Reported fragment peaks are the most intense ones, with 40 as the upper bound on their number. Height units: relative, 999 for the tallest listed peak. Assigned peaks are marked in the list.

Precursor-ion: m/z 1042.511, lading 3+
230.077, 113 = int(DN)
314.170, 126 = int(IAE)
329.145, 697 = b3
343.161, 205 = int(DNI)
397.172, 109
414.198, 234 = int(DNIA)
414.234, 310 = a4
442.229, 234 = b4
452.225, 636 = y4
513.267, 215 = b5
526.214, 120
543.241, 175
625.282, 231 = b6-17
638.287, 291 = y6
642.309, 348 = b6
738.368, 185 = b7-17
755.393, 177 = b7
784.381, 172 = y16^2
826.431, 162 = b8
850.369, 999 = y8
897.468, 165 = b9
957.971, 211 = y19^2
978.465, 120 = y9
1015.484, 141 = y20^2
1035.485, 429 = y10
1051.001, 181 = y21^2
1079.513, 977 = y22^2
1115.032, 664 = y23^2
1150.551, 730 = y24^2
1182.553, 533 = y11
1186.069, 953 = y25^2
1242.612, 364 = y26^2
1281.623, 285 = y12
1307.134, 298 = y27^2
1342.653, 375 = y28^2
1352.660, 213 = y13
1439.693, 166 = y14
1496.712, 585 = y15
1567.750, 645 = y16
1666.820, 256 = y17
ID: VDNIAEIAAAGADTFVAGSAVFGKPDADGGYR, 99%
Monoisotopic mass: 3124.5102 Da
Share of listed intensity explained: 97%
Backbone bonds with an ion: 23 of 31
Organism: Cupriavidus necator
Order taken from the database: V1-N3, T14-F15, P25-D26, A27-D28, G29-R32

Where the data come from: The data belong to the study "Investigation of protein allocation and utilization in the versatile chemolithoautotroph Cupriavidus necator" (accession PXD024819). Sample: Cupriavidus necator H16. The study asks how the chemolithoautotroph Cupriavidus necator H16 allocates its proteome across growth conditions. Cells were grown in chemostats limited by fructose, formate, succinate or ammonium, with the dilution (growth) rate raised stepwise from 0.05 to 0.25 per hour. Steady-state proteomes were quantified label-free and used to constrain a resource balance analysis model. Recorded for this sample: strain: H16 (DSM 428); genome: GCA_000009285.2; material: whole cells; setting: chemostat steady state; medium: minimal medium, ammonium limitation (fructose carbon source); dilution rate: 0.20 per hour. Digestion was done with trypsin. The spectra come from Q Exactive HF, and fragmentation was by HCD.